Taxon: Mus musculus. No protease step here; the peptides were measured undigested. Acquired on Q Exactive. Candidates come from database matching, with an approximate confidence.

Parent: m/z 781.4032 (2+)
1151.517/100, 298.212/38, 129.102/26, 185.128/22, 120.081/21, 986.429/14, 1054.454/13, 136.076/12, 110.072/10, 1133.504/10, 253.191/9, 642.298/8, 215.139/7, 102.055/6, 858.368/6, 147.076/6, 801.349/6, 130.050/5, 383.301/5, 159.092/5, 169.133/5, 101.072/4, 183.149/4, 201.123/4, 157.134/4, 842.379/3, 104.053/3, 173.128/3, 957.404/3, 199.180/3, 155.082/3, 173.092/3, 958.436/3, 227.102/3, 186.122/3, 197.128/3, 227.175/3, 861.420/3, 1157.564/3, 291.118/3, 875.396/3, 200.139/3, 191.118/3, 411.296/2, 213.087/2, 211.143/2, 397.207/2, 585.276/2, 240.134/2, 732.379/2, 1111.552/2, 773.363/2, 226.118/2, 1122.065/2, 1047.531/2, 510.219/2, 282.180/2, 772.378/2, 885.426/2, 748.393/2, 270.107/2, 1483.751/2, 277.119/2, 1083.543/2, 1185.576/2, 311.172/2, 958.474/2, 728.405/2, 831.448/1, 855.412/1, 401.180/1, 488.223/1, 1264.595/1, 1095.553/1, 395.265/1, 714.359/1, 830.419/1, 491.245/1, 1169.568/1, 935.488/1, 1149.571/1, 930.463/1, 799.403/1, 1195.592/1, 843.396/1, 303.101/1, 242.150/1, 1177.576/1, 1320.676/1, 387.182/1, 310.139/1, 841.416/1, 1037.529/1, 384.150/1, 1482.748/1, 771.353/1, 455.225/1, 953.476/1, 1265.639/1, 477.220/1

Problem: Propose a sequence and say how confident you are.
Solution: LALLPPDAEGPHGQF
ID confidence: very high
Could also be: none found

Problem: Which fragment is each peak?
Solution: 488.223 is y4, 585.276 is y5, 642.298 is y6, 842.379 is y8, 957.404 is y9, 1054.454 is y10, 1151.517 is y11, 1264.595 is y12, 185.128 is b2, 298.212 is b3, 411.296 is b4, 277.119 is y2-NH3, 1133.504 is y11-H2O, 157.134 is a2, 383.301 is a4, 155.082 is int(GP), 183.149 is int(LP-CO), 199.180 is int(LL-CO), 211.143 is int(LP), 213.087 is int(PD), 227.175 is int(LL), 310.139 is int(PPD), 395.265 is int(ALLP), 510.219 is int(PPDAE), 101.072 is Q immonium, 102.055 is E immonium, 110.072 is H immonium, 120.081 is F immonium

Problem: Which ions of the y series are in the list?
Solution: y4, y5, y6, y8, y9, y10, y11 and y12.

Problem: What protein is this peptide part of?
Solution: Carbonyl reductase [NADPH] 1 (Cbr1, P48758), residues 254 to 268 (other genes whose proteins hold it: 1).

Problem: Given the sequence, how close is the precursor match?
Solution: The m/z calculates to 781.4041, so the error is -1.1 ppm.

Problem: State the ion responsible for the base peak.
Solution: The identity of the m/z 1151.517 peak is y11: the last 11 residues (PPDAEGPHGQF), charge 1+.